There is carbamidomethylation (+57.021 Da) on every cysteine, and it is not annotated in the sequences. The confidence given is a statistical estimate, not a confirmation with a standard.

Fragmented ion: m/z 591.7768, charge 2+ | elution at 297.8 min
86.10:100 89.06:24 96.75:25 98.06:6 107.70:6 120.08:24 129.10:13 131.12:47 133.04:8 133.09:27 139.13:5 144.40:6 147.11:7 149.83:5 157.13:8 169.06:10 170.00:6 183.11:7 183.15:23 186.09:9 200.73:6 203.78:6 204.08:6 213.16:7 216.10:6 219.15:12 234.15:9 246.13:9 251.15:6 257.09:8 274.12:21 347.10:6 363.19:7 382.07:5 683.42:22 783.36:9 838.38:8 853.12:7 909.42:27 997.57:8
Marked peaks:
mz,ion
86.10,L/I immonium
120.08,F immonium
129.10,y1-H2O
133.04,C(cam) immonium
147.11,y1
234.15,y2
246.13,a2
274.12,b2
347.10,int CAD
363.19,y3
838.38,y7
909.42,y8
Best candidate: LCADFNVESK
Match confidence: 99%
Modified residues: only the fixed ones; Error: +0.3 ppm; Explained intensity: 42%; Bond coverage: 5 of 9; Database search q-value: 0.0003; Source protein: Amine oxidase domain-containing protein (TRIADDRAFT_54930, B3RTE0); Observed mass: 1181.539 Da

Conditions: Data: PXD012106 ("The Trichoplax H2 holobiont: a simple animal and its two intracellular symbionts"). The sample originates from Trichoplax sp. H2. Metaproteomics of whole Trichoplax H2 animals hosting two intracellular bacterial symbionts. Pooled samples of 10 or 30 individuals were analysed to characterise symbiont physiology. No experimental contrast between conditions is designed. Sample conditions: material: whole animals. Protein digestion was performed with trypsin. The instrument was Q Exactive, and the fragmentation method was HCD.